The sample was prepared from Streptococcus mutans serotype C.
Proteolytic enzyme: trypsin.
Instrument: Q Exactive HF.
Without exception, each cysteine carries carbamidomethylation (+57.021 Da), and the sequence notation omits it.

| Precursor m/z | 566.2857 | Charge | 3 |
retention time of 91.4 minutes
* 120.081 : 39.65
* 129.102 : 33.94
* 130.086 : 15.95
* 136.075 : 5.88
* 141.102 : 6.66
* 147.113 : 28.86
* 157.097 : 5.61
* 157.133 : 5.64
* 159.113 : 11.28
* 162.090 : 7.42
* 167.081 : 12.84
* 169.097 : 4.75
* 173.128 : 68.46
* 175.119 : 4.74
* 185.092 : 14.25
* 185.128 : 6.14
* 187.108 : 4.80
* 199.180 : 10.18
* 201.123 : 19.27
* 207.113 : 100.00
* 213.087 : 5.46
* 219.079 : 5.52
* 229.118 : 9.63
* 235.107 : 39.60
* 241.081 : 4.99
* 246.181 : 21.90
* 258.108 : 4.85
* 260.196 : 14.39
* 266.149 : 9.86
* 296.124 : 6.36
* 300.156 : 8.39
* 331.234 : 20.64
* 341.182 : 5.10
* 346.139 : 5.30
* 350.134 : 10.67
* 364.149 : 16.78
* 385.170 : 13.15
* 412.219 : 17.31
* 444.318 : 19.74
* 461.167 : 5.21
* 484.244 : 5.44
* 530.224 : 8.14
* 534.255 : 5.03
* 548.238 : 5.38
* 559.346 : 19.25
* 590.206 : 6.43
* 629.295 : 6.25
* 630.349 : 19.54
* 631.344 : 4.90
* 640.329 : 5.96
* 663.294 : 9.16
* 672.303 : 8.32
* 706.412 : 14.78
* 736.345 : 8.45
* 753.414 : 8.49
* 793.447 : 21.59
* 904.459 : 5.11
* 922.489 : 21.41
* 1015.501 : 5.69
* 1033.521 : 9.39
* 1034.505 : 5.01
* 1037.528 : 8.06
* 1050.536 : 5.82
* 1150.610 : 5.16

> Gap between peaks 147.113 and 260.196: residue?
They sit 113.083 apart, and that matches leucine or isoleucine (L/I) (residue mass 113.084).

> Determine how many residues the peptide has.
It contains 15 residues.

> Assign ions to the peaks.
147.113: y1 +K; 260.196: y2 +L; 331.234: y3 +A; 444.318: y4 +I; 559.346: y5 +D; 706.412: y6 +F; 793.447: y7 +S; 922.489: y8 +E; 1050.536: y9 +Q; 235.107: b2 +SF; 364.149: b3 +E; 548.238: b5 +PS; 129.102: y1-H2O; 130.086: y1-NH3; 1033.521: y9-NH3; 346.139: b3-H2O; 530.224: b5-H2O; 629.295: b6-H2O; 207.113: a2; 157.097: int PS-CO; 157.133: int IA-CO; 159.113: int SV-CO; 167.081: int PS-H2O; 169.097: int SV-H2O; 185.092: int PS; 185.128: int IA; 187.108: int SV; 201.123: int DI-CO; 229.118: int DI; 258.108: int QE; 300.156: int DIA; 350.134: int SFD; 412.219: int PSVQ; 120.081: immonium F

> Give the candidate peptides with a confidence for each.
SFEPSVQESFDIALK [0.99]

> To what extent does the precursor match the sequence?
The expected m/z is 566.2858, making the error -0.2 ppm.